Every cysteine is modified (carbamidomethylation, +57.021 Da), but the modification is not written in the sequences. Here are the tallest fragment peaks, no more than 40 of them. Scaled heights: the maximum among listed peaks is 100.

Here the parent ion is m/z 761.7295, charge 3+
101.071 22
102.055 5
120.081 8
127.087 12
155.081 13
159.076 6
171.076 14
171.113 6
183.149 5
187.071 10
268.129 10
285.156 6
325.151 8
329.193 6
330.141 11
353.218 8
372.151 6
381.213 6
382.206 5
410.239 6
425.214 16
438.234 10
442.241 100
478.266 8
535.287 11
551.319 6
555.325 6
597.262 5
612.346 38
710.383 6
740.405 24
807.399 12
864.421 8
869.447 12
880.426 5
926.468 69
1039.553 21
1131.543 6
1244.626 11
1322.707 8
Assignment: GSQGPP(+15.99)GPIGPP(+15.99)GLIGEQGIP(+15.99)GPR 0.65; anything else 0.35
Measured neutral mass: 2282.167 Da
Labelled peaks: 329.19 y3 | 442.24 y4 | 555.33 y5 | 612.35 y6 | 740.41 y7 | 869.45 y8 | 926.47 y9 | 1039.55 y10 | 1322.71 y13 | 710.38 y14^2+ | 330.14 b4 | 597.26 b7 | 807.40 b9 | 864.42 b10 | 1131.54 b13 | 1244.63 b14 | 425.21 y4-NH3 | 127.09 internal-GP-CO | 155.08 internal-GP | 159.08 internal-GE-CO | 171.08 internal-P(+15.99)G | 171.11 internal-IG | 187.07 internal-GE | 268.13 internal-GPP(+15.99) | 325.15 internal-GPP(+15.99)G | 372.15 internal-GEQG | 381.21 internal-P(+15.99)GPI | 438.23 internal-P(+15.99)GPIG | 478.27 internal-PP(+15.99)GPI | 535.29 internal-PP(+15.99)GPIG | 551.32 internal-PP(+15.99)GLIG | 101.07 imm. Q | 102.06 imm. E

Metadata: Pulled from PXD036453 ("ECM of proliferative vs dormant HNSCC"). Organisms in this study: Homo sapiens and Mus musculus. Sample details: strain: HEp3; material: tumor xenograft; health: head and neck squamous cell carcinoma; tumor state: proliferative; extract: decellularized ECM-enriched insoluble fraction. Proteins were proteolysed with trypsin. Spectra were acquired on LTQ Orbitrap Velos.